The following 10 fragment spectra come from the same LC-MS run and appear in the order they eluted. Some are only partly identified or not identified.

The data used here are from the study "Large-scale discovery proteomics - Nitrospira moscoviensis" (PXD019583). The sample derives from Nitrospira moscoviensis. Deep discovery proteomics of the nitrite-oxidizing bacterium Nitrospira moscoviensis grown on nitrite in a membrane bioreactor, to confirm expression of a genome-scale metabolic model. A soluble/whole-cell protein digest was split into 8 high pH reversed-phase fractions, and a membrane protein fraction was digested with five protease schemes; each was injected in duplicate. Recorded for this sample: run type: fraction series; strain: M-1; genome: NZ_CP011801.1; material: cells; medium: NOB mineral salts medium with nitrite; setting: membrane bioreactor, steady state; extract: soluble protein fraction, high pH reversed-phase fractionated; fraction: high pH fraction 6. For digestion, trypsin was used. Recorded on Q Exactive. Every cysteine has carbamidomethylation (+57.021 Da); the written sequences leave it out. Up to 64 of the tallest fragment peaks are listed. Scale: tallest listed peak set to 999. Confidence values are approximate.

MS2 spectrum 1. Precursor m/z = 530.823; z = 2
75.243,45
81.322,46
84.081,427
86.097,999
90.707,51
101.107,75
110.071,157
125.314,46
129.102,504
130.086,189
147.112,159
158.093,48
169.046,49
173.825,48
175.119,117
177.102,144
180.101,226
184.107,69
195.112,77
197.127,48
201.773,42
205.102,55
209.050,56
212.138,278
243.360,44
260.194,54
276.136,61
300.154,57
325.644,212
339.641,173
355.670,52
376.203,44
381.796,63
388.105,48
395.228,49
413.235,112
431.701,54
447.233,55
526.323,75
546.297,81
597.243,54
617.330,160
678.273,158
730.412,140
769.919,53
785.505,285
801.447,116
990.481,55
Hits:
- M[Oxidation]KLVEAIIK (0.60)
Marked peaks: 84.081 = Imm-K-NH3; 86.097 = Imm-L/I; 101.107 = Imm-K; 129.102 = y1-H2O; 130.086 = y1-NH3; 147.112 = y1; 212.138 = b2-CH4SO; 260.194 = y2; 276.136 = b2; 300.154 = int. VEA; 413.235 = int. LVEA; 617.330 = b5; 785.505 = y7; 801.447 = b7

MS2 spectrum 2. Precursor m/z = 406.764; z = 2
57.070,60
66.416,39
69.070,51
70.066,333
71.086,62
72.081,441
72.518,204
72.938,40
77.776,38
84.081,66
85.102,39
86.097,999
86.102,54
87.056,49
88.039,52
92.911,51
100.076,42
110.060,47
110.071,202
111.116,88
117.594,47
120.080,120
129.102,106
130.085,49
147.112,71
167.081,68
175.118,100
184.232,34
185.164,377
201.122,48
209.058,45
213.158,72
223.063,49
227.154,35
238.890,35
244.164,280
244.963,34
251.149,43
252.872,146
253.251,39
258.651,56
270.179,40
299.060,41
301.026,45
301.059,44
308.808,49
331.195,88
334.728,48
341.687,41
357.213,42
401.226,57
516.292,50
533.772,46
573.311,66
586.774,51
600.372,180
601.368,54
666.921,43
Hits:
- VIGVLSPK (0.99)
Marked peaks: 70.066 = Imm-P; 72.081 = Imm-V; 84.081 = Imm-K-NH3; 86.097 = Imm-L/I; 129.102 = y1-H2O; 130.085 = y1-NH3; 147.112 = y1; 185.164 = a2; 201.122 = int. LS; 213.158 = b2; 244.164 = y2; 270.179 = b3; 331.195 = y3; 357.213 = int. GVLS; 600.372 = y6

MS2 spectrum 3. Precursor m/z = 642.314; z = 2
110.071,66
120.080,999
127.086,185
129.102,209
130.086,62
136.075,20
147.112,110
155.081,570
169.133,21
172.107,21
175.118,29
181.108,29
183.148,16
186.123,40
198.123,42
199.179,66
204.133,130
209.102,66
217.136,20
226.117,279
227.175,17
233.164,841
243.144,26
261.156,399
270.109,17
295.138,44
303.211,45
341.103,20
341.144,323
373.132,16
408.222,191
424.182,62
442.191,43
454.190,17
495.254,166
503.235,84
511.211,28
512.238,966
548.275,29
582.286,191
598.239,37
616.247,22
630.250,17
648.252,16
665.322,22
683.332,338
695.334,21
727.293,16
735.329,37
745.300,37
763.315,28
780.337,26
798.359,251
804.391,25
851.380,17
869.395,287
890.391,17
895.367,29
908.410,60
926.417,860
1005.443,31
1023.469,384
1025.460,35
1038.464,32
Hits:
- FLPGADTSSFGGK (0.99)
Marked peaks: 120.080 = Imm-F; 127.086 = int. PG-CO; 129.102 = y1-H2O; 130.086 = y1-NH3; 147.112 = y1; 155.081 = int. PG; 186.123 = y2-H2O; 204.133 = y2; 226.117 = int. PGA; 233.164 = a2; 243.144 = y3-H2O; 261.156 = b2; 341.144 = int. PGAD; 408.222 = y4; 442.191 = int. PGADT; 495.254 = y5; 503.235 = y11-H2O++; 512.238 = y11++; 582.286 = y6; 665.322 = y7-H2O; 683.332 = y7; 798.359 = y8; 851.380 = y9-H2O; 869.395 = y9; 908.410 = y10-H2O; 926.417 = y10; 1023.469 = b10

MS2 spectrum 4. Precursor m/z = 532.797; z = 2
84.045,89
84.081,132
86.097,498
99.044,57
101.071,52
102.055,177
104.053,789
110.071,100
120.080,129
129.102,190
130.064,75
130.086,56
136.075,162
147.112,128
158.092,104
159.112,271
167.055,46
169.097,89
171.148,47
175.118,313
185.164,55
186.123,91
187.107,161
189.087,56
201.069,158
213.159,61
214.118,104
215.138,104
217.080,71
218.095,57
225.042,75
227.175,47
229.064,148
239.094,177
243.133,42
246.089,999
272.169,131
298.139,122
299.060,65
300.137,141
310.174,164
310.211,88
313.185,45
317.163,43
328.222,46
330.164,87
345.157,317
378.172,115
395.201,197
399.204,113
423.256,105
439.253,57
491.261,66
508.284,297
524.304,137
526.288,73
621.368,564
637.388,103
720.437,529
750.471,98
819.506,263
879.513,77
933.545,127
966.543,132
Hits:
- MNVVLIGYR (0.99)
Marked peaks: 86.097 = Imm-L/I; 104.053 = Imm-M; 136.075 = Imm-Y; 158.092 = y1-NH3; 175.118 = y1; 185.164 = int. VL-CO; 186.123 = int. NV-CO; 213.159 = int. VL; 214.118 = int. NV; 218.095 = a2; 227.175 = int. LI; 229.064 = b2-NH3; 246.089 = b2; 313.185 = int. NVV; 317.163 = a3; 345.157 = b3; 378.172 = y3-NH3; 395.201 = y3; 491.261 = y4-NH3; 508.284 = y4; 621.368 = y5; 720.437 = y6; 819.506 = y7; 933.545 = y8
Probable second peptide in the scan: VSELLTLYK/2 at m/z 533.31, with 147.112 = y1; 187.107 = b2; 310.174 = y2; 423.256 = y3; 524.304 = y4; 637.388 = y5; 750.471 = y6; 879.513 = y7; 966.543 = y8

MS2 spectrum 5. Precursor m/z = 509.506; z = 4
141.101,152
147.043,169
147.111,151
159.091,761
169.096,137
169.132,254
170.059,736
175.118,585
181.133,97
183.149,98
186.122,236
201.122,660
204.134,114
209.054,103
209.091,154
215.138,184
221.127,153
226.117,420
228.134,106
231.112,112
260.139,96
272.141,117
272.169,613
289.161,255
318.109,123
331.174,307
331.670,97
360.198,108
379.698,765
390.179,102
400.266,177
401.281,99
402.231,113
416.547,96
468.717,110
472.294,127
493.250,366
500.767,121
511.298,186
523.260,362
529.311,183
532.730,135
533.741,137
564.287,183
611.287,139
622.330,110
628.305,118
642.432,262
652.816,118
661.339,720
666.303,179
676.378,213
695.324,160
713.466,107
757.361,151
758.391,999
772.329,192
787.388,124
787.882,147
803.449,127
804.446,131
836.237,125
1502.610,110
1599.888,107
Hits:
- WTFDKDEINKPPAGFGGR (0.90)
Marked peaks: 159.091 = Imm-W; 175.118 = y1; 226.117 = int. PAG; 260.139 = a2; 289.161 = y3; 331.174 = y7++; 379.698 = y8++; 493.250 = y5; 500.767 = y10++; 564.287 = y6; 661.339 = y7; 758.391 = y8
Probable second peptide in the scan: M[Oxidation]KDYFAMVYANR/3 at m/z 508.90, with 360.198 = y3; 523.260 = y4; 622.330 = y5; 772.329 = b6

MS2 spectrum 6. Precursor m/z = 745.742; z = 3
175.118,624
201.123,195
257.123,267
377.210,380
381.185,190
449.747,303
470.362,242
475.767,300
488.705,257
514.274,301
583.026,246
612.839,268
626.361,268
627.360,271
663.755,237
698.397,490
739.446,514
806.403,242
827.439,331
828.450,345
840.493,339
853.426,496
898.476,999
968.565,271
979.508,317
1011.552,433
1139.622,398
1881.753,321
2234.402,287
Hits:
- IREGLGLTQQQLAEALHTTR (0.99)
Marked peaks: 175.118 = y1; 257.123 = int. QQ; 377.210 = y3; 449.747 = y8++; 475.767 = b9-H2O++; 514.274 = y4; 612.839 = b11++; 626.361 = b6; 627.360 = y5; 698.397 = y6; 739.446 = b7; 827.439 = y7; 828.450 = y7 13C; 840.493 = b8; 898.476 = y8; 968.565 = b9; 1011.552 = y9; 1139.622 = y10

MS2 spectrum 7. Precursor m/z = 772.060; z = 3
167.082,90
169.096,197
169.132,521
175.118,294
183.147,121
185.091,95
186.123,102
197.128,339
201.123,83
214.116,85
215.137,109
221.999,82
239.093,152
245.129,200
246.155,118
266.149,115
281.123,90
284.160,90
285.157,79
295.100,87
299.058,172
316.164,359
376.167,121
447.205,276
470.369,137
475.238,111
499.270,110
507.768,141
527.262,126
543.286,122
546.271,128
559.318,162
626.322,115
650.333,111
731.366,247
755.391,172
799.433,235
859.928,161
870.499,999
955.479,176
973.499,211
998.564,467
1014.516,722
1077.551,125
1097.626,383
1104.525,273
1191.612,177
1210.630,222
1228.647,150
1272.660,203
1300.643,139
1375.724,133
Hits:
- DRTVETALSMPVPSVSTPAEAR (0.90)
Marked peaks: 175.118 = y1; 246.155 = y2; 266.149 = int. VPS-H2O; 284.160 = int. VPS; 507.768 = y10++; 543.286 = y5; 626.322 = y6-H2O; 731.366 = y7; 955.479 = b9-H2O; 973.499 = b9; 1014.516 = y10; 1104.525 = b10; 1210.630 = y12; 1272.660 = a12; 1300.643 = b12
Probable second peptide in the scan: APFMVQPVIVGTER/2 at m/z 772.42, with 169.096 = b2; 316.164 = b3; 447.205 = b4; 546.271 = b5; 870.499 = y8; 998.564 = y9; 1097.626 = y10; 1375.724 = y12

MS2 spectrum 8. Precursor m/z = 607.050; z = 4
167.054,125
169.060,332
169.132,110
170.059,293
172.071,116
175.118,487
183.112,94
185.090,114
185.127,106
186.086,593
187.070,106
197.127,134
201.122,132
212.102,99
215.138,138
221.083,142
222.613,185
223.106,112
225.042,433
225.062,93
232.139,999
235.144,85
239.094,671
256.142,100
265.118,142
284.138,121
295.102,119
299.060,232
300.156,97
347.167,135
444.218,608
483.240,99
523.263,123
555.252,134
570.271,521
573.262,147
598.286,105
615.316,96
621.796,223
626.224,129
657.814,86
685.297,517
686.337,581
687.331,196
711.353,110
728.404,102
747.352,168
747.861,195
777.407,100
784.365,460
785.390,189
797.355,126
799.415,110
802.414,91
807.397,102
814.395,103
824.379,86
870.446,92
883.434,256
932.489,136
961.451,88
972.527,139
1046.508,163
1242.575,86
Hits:
- GQLSDWKDALQHNFVLEPDGR (0.90)
Marked peaks: 169.060 = b2-NH3; 175.118 = y1; 186.086 = b2; 222.613 = y4++; 232.139 = y2; 300.156 = int. DAL; 347.167 = y3; 444.218 = y4; 555.252 = y5-H2O; 573.262 = y5; 621.796 = b11++; 686.337 = y6; 747.352 = b13++; 870.446 = b15++; 932.489 = y8; 1046.508 = y9

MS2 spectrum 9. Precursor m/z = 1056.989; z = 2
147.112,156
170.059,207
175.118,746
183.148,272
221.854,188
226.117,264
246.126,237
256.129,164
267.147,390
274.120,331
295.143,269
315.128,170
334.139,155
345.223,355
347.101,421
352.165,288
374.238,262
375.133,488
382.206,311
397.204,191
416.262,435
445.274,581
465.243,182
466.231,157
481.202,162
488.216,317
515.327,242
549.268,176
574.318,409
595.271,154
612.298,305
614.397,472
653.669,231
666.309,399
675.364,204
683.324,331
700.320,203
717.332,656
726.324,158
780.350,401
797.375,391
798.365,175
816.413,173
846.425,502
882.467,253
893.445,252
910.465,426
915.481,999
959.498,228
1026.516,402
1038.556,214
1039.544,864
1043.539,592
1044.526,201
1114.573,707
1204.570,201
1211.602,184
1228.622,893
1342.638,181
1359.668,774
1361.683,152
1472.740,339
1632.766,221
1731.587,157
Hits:
- FFGECLMNAQGEDVVAGIR (0.99)
Marked peaks: 175.118 = y1; 246.126 = int. CL-CO; 267.147 = a2; 274.120 = int. CL; 295.143 = b2; 315.128 = int. QGE; 334.139 = int. FGE; 345.223 = y3; 347.101 = int. GEC; 352.165 = b3; 416.262 = y4; 481.202 = b4; 515.327 = y5; 614.397 = y6; 915.481 = y9; 1026.516 = y10-NH3; 1043.539 = y10; 1114.573 = y11; 1211.602 = y12-NH3; 1228.622 = y12; 1342.638 = y13-NH3; 1359.668 = y13; 1472.740 = y14; 1632.766 = y15
Probable second peptide in the scan: DVCLIPVSAHGTNPASAAMAGMTVVPVACDR/3 at m/z 1056.51, with 375.133 = b3; 488.216 = b4; 717.332 = y6; 1204.570 = y11

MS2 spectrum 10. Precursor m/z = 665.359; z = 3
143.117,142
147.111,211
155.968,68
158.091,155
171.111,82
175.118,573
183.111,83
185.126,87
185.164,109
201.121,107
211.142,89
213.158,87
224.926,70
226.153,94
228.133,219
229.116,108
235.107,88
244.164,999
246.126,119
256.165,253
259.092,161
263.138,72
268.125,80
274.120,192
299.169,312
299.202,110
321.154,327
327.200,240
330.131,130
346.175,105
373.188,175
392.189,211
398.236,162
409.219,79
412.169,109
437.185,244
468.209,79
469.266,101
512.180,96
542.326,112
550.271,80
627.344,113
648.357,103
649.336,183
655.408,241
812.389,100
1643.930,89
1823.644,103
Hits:
- YLCLVYVEEAVLNAIPK (0.99)
Marked peaks: 147.111 = y1; 226.153 = y2-H2O; 244.164 = y2; 299.169 = int. LNA; 327.200 = int. VLN; 373.188 = int. CLV; 398.236 = int. AVLN; 437.185 = b3; 469.266 = y9-NH3++; 542.326 = y5; 550.271 = b4; 649.336 = b5; 655.408 = y6; 812.389 = b6